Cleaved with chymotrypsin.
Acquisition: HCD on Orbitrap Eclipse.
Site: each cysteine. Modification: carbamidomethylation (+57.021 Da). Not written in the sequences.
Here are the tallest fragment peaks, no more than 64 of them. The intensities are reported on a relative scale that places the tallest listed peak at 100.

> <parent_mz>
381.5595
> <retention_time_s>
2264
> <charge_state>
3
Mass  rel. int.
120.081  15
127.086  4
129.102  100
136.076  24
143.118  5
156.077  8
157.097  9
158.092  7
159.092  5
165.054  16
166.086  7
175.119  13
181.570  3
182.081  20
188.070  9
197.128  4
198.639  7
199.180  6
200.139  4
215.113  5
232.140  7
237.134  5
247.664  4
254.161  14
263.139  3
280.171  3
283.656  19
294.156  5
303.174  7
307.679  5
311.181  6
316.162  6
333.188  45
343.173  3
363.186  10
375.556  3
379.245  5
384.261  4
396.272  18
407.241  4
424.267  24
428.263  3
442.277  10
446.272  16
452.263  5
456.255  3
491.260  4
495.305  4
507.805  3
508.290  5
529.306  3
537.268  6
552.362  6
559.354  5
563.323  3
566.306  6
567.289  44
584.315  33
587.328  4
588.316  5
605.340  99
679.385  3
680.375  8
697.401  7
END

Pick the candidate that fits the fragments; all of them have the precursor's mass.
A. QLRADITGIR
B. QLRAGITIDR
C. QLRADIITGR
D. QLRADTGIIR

Option C, QLRADIITGR.

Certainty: 99%
Ion assignments: 158.09 -> y(1)-NH3 | 175.12 -> y(1) | 215.11 -> y(2)-NH3 | 232.14 -> y(2) | 283.66 -> b(5)-H2O^2 | 316.16 -> y(3)-NH3 | 333.19 -> y(3) | 343.17 -> RAD internal | 375.56 -> prec-H2O^3 | 428.26 -> y(4)-H2O | 446.27 -> y(4) | 452.26 -> b(4)-NH3 | 456.26 -> LRAD internal | 507.81 -> y(9)^2 | 559.35 -> y(5) | 566.31 -> b(5)-H2O | 567.29 -> b(5)-NH3 | 584.32 -> b(5) | 679.39 -> b(6)-H2O | 680.38 -> b(6)-NH3 | 697.40 -> b(6)